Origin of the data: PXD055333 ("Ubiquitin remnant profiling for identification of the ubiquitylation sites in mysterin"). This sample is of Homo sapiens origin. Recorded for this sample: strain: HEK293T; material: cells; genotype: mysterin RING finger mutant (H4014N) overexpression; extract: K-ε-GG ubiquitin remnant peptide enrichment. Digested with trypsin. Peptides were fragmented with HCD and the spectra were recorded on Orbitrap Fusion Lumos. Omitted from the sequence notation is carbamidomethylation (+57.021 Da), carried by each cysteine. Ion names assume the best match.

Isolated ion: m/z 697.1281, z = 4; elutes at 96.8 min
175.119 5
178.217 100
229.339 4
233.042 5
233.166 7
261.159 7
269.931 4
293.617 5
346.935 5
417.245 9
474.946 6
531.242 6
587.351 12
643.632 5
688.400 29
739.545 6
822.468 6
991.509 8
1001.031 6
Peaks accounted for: y6 at 688.400 | y5 at 587.351 | y3 at 417.245 | b17-NH3++ at 991.509 | a2 at 233.166 | b2 at 261.159 | y1 at 175.119
Best candidate: FLALK[GG]QTPDFHTVIGDTVTGLLER
Confidence: low
Measured neutral mass: 2784.483 Da